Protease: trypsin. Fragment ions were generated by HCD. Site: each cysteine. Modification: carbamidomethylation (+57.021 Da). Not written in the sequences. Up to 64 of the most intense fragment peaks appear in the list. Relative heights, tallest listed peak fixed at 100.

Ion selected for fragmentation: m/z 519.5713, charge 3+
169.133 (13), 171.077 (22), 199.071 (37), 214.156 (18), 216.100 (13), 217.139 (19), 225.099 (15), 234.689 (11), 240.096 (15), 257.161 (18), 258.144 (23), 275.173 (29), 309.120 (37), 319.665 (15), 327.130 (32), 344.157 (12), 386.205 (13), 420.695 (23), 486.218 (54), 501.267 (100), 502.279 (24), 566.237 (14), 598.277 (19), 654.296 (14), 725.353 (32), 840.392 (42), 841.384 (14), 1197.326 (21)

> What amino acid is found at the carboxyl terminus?
K = lysine.

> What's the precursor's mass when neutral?
1555.692 Da. Working: subtract the proton mass 1.00728 from the m/z, then multiply by 3.

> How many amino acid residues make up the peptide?
Number of residues: 13.

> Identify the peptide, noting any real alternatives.
ESQQLMDSHPEQK, 99%

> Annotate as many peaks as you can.
b2-H2O (199.071), int(SQ) (216.100), int(SH) (225.099), y2-H2O (257.161), y2-NH3 (258.144), y2 (275.173), y5^2 (319.665), b3-H2O (327.130), int(SQQ) (344.157), y3-H2O (386.205), y7^2 (420.695), y8^2 (486.218), y4 (501.267), y10-NH3^2 (598.277), y6 (725.353), y7 (840.392)